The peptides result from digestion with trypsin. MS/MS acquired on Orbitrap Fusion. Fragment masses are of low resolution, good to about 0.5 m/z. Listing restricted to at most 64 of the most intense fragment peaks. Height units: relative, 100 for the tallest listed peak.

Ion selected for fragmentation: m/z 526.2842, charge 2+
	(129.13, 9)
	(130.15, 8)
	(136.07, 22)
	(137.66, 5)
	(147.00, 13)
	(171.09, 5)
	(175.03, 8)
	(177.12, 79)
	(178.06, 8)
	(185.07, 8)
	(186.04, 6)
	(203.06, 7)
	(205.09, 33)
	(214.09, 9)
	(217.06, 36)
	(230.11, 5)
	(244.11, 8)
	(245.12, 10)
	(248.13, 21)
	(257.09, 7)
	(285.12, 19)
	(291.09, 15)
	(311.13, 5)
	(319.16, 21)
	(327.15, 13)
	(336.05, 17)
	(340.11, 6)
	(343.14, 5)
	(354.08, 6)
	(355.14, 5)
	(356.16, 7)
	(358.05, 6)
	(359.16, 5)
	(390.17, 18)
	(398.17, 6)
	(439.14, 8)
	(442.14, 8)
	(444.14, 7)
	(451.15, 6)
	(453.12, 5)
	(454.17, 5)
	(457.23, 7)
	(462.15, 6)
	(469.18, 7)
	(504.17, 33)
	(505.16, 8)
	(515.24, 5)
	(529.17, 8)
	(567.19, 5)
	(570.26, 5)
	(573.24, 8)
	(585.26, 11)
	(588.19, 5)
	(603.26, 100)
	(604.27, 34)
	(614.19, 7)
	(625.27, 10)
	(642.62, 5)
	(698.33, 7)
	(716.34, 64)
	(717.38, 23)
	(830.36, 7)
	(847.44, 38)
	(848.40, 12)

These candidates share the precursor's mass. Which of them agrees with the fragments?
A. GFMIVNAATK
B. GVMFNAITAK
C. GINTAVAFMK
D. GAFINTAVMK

Candidate A: GFMIVNAATK.

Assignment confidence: very strong
Annotated peaks:
129.13: y1-H2O
147.00: y1
177.12: a2
205.09: b2
230.11: y2-H2O
248.13: y2
319.16: y3
336.05: b3
390.17: y4
504.17: y5
505.16: y5 iso1
585.26: y6-H2O
603.26: y6
604.27: y6 iso1
698.33: y7-H2O
716.34: y7
717.38: y7 iso1
830.36: y8-NH3
847.44: y8
848.40: y8 iso1